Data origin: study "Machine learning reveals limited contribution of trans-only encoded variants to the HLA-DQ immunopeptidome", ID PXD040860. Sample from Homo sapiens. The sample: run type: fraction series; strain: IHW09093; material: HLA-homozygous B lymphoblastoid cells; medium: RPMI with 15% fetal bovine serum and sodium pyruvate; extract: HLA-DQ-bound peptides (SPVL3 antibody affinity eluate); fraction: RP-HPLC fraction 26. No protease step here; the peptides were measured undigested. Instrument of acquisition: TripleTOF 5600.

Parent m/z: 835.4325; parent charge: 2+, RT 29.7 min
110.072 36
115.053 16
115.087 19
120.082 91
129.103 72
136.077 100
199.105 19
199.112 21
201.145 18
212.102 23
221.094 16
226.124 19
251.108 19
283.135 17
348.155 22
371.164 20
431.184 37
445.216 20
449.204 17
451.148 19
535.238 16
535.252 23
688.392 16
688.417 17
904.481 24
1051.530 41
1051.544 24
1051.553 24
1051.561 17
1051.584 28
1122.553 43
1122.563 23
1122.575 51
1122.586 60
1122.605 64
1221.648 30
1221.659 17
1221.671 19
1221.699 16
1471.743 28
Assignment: TPSYVAFTDTERLIG (prob. 0.90)
Formula: C75H116N18O25; Theoretical neutral mass: 1668.8359 Da; Precursor error: +8.7 ppm; Residues the ladder does not order: T1-P2, S3-Y4, T8-D9, T10-G15
Explained peaks:
110.072 36 none
115.053 16 none
115.087 19 none
120.082 91 immonium F
129.103 72 none
136.077 100 immonium Y
199.105 19 b2
199.112 21 none
201.145 18 none
212.102 23 none
221.094 16 none
226.124 19 none
251.108 19 none
283.135 17 none
348.155 22 int PSY
371.164 20 none
431.184 37 b4-H2O
445.216 20 none
449.204 17 b4
451.148 19 none
535.238 16 none
535.252 23 none
688.392 16 y6
688.417 17 none
904.481 24 y8
1051.530 41 none
1051.544 24 y9
1051.553 24 none
1051.561 17 none
1051.584 28 none
1122.553 43 none
1122.563 23 none
1122.575 51 y10
1122.586 60 none
1122.605 64 none
1221.648 30 y11
1221.659 17 none
1221.671 19 none
1221.699 16 none
1471.743 28 y13